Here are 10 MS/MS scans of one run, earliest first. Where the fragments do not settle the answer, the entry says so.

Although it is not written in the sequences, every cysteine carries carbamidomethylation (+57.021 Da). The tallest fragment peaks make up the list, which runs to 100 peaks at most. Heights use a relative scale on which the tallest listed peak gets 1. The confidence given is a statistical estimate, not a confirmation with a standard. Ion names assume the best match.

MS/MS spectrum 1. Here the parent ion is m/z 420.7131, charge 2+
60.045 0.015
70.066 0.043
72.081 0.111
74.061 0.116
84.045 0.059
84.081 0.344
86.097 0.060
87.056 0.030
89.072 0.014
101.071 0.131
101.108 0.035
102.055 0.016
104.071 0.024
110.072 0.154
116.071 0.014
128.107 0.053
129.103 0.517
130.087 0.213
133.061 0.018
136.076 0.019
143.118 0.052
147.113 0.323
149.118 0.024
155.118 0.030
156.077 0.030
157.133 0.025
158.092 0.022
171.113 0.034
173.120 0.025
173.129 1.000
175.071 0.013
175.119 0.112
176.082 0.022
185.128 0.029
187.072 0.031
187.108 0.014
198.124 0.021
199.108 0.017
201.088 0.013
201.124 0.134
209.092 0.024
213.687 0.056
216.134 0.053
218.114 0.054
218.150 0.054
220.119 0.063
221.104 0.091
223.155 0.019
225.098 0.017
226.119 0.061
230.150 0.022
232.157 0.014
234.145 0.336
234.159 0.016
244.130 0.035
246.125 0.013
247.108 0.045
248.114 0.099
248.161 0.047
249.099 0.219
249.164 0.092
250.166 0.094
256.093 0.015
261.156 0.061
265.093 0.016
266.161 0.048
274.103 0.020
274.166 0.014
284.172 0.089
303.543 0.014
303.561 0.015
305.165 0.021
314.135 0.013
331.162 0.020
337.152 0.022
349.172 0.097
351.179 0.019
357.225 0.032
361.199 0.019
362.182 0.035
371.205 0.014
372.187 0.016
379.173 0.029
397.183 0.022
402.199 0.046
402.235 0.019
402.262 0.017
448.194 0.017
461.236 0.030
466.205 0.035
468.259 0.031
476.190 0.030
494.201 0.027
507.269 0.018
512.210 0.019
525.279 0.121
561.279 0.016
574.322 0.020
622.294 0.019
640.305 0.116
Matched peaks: nothing assigned
What it could be: unidentified

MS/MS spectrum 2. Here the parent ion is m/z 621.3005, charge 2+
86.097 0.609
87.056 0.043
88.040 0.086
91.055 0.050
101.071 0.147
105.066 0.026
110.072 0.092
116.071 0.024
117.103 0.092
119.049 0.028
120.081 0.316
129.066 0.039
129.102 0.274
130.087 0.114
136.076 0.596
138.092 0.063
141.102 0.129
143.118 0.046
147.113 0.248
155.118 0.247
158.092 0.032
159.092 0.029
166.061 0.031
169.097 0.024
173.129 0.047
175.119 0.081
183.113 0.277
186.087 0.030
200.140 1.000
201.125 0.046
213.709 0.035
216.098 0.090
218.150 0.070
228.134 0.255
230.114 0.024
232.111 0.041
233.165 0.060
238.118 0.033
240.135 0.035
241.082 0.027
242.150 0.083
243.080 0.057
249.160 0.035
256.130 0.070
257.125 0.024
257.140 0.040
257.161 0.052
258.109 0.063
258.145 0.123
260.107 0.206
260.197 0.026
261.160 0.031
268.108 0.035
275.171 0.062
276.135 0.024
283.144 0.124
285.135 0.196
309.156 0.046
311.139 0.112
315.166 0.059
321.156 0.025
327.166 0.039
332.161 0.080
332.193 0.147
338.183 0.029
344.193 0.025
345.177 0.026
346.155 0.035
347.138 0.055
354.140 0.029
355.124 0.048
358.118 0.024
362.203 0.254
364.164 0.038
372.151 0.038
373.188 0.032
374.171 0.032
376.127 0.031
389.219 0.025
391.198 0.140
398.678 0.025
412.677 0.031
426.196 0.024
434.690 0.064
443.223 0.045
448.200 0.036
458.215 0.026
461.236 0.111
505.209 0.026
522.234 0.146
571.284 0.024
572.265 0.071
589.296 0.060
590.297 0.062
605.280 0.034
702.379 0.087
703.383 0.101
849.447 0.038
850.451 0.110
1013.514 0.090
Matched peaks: nothing assigned
What it could be: not identified
Several fragments fit a peptide of similar m/z: NLYFLQENAK, charge 2, m/z 620.32; its peaks: y1 147.113, y2 218.150, b2 228.134, y3 332.193, b3 391.198, y4 461.236, y5 589.296, y6 702.379, y7 849.447

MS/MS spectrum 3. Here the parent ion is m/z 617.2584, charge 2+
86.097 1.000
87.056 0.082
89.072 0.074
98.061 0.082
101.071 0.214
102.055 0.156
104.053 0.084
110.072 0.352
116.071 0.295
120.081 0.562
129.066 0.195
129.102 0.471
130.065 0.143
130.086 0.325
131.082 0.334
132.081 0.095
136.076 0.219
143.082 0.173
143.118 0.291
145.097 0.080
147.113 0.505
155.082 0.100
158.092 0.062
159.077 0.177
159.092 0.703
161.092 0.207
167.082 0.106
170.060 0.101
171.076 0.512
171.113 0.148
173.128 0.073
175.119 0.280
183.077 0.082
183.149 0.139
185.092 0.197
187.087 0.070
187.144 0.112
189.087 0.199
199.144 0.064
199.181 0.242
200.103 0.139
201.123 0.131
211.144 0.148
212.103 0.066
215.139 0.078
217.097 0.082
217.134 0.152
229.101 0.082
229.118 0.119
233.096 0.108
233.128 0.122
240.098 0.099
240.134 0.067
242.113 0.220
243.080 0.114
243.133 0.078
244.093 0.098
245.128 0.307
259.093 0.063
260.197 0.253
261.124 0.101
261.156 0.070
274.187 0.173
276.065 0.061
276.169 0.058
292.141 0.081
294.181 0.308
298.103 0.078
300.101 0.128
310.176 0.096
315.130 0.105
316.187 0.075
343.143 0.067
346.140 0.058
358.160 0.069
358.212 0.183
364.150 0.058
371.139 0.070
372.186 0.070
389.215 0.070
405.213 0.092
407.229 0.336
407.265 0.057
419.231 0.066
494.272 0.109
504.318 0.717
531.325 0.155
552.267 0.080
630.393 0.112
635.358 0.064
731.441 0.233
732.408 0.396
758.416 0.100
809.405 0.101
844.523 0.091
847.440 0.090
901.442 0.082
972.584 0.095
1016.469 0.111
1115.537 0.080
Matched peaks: nothing assigned
What it could be: unassigned

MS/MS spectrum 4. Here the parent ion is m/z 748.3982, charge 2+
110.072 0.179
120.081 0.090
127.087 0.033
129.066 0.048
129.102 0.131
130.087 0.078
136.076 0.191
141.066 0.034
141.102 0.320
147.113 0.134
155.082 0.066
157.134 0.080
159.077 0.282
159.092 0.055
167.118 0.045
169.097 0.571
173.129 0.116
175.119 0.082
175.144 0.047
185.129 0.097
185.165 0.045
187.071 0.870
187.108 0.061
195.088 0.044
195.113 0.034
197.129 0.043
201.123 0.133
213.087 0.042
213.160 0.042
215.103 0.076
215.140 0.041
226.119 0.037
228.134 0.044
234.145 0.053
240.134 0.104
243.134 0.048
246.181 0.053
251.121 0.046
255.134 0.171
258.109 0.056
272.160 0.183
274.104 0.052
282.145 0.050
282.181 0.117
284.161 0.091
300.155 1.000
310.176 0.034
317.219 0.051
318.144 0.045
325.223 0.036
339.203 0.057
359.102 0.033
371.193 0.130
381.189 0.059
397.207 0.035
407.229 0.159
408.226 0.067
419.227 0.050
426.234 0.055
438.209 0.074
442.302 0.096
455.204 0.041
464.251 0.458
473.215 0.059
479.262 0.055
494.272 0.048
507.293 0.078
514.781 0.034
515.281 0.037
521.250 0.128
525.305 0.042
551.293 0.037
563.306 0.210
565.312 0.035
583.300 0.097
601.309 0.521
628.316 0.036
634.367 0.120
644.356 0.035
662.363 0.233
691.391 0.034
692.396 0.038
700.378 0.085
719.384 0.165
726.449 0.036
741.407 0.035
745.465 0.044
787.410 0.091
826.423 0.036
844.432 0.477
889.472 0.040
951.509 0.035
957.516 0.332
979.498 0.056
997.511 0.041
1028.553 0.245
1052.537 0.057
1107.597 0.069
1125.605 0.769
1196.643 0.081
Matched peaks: nothing assigned
What it could be: unassigned

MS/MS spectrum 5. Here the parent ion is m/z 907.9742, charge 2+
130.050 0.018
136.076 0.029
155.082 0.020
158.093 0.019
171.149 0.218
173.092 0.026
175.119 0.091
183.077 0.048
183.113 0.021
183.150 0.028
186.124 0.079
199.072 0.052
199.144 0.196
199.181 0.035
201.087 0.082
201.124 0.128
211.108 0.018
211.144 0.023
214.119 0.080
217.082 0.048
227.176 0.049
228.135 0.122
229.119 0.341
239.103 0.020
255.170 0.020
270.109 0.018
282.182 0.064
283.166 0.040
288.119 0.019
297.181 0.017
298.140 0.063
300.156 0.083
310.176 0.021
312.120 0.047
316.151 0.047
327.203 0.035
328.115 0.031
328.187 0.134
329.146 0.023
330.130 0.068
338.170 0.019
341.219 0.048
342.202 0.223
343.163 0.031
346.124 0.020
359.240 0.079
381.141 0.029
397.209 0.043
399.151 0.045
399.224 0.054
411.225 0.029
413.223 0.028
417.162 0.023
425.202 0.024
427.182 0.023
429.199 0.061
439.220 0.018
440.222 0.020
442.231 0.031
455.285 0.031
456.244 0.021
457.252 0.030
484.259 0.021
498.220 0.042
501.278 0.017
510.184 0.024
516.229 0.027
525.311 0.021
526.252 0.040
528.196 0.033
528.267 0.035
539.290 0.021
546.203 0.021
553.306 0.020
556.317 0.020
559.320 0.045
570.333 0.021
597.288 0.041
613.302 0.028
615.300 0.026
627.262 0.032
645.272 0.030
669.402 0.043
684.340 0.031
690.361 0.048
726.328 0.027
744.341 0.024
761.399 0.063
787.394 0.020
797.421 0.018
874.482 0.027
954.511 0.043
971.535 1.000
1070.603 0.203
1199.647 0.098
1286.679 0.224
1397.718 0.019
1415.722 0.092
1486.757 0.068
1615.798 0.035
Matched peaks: nothing assigned
What it could be: unknown

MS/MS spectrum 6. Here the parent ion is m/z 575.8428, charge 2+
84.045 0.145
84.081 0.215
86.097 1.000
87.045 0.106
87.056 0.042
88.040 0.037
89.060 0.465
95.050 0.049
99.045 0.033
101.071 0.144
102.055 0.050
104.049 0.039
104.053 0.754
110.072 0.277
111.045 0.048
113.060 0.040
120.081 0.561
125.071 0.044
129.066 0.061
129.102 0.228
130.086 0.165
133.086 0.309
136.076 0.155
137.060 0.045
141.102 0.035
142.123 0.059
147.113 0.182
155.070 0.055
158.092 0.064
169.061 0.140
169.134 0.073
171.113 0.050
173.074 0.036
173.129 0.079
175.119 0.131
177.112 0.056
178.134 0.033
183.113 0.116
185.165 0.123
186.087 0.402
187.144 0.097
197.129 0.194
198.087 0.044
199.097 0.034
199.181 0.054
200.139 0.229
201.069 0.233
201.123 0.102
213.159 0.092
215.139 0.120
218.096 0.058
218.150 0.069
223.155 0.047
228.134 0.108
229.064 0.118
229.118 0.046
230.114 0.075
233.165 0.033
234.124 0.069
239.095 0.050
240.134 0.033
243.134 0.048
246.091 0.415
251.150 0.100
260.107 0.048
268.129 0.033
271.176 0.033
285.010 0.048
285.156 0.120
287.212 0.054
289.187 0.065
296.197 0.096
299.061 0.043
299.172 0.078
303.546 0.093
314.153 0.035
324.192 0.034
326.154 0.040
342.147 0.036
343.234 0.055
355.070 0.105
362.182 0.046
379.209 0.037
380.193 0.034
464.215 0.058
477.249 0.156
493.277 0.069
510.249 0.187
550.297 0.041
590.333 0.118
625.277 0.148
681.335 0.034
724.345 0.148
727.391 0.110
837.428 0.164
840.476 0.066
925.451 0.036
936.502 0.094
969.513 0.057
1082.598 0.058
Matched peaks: nothing assigned
What it could be: not identified
Several fragments fit a peptide of similar m/z: MNIGQVLELHLGMAAK, charge 3, m/z 575.65; its peaks: y1 147.113, y2 218.150, b2 246.091, y3 289.187, y5 477.249, y6 590.333, y7 727.391, y8 840.476, y9 969.513, y10 1082.598

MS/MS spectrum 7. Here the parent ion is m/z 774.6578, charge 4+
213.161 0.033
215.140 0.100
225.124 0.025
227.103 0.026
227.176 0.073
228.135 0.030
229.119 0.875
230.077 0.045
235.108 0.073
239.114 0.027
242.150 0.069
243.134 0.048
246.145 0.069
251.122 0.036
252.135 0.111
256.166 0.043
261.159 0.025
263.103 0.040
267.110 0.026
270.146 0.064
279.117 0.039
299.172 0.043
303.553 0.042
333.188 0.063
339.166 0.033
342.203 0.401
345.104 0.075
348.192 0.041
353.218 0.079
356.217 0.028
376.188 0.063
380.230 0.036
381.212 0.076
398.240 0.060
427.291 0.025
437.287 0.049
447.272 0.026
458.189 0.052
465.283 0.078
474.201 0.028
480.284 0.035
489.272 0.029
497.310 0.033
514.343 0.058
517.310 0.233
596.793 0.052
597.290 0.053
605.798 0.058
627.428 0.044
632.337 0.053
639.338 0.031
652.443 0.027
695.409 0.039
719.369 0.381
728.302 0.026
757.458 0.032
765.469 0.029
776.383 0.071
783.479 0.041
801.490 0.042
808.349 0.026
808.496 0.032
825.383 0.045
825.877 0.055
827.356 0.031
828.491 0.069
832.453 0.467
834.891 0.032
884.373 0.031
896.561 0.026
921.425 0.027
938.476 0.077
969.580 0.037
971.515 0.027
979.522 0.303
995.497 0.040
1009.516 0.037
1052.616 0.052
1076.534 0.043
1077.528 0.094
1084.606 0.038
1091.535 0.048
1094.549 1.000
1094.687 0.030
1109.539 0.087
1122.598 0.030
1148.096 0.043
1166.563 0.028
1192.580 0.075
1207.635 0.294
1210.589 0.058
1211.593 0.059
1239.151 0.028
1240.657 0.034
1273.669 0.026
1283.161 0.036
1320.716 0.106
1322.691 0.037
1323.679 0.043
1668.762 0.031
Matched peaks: nothing assigned
What it could be: unknown

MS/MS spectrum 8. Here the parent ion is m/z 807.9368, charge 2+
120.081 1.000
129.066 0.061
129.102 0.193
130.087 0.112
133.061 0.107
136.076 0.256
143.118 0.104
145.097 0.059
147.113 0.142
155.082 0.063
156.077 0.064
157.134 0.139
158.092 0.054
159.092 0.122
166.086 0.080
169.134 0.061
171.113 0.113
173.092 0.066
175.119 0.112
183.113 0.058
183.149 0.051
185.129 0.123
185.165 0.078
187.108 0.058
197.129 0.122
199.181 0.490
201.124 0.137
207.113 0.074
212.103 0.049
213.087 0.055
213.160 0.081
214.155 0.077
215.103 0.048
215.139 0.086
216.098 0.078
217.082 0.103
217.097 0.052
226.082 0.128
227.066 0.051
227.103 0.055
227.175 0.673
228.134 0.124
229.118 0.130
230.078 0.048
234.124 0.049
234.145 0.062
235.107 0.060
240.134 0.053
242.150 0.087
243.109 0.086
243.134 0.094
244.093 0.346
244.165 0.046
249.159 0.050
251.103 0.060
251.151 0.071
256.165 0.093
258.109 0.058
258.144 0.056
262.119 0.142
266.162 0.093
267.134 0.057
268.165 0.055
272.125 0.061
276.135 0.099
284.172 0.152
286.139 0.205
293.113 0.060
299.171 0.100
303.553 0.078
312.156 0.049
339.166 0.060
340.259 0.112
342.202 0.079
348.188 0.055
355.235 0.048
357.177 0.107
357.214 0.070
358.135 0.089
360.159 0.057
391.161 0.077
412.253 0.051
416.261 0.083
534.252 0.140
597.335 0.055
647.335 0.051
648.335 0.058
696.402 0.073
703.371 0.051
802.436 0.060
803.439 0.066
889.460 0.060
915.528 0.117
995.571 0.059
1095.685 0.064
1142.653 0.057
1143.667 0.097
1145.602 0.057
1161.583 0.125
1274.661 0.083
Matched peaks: nothing assigned
What it could be: not identified
Several fragments fit a peptide of similar m/z: ILILGDVLELGENSK, charge 2, m/z 806.97; its peaks: y1 147.113, b2 227.175, y2 234.145, b3 340.259, y3 348.188, y5 534.252, y6 647.335, y8 889.460

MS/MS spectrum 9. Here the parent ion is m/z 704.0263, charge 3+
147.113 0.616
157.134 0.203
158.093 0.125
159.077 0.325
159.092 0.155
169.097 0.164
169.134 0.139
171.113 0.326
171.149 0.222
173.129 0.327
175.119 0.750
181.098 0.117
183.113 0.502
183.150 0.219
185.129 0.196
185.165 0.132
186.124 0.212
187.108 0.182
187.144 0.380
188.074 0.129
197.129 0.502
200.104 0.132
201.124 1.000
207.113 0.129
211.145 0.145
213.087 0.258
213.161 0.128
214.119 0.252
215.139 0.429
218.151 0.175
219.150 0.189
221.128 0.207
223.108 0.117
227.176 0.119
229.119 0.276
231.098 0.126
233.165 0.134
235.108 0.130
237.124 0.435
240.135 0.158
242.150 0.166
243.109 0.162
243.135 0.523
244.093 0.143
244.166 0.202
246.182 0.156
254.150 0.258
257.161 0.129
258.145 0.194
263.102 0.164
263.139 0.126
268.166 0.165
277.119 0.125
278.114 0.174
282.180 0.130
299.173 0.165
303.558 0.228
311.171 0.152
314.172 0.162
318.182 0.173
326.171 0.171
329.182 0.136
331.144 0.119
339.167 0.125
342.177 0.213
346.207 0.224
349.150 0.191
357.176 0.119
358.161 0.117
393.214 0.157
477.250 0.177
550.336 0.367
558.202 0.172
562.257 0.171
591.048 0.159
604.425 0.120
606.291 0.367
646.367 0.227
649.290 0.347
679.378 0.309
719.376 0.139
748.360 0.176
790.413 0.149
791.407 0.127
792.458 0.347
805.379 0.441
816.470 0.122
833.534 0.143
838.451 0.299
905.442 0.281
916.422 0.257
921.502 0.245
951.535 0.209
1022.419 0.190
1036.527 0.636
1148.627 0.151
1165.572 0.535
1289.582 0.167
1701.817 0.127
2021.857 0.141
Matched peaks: nothing assigned
What it could be: not identified
Several fragments fit a peptide of similar m/z: VNQIGTLTETFDAIEMAQK, charge 3, m/z 703.69; its peaks: y1 147.113, b2 214.119, b3 342.177, y3 346.207, y4 477.250, y5 606.291, y6 719.376, y7 790.413, y8 905.442

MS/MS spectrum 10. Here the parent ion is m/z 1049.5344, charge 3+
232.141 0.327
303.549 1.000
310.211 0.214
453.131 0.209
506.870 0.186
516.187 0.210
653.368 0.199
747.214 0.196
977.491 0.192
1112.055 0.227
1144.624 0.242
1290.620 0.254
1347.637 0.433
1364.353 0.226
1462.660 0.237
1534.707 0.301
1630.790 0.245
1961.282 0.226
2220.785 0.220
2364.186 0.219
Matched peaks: nothing assigned
What it could be: unidentified

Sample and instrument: The analysed material came from Staphylococcus aureus. Sample details: strain: SA191REV (sequence type 239); material: cells; medium: LB. The protease here was trypsin. Instrument of acquisition: Q Exactive HF.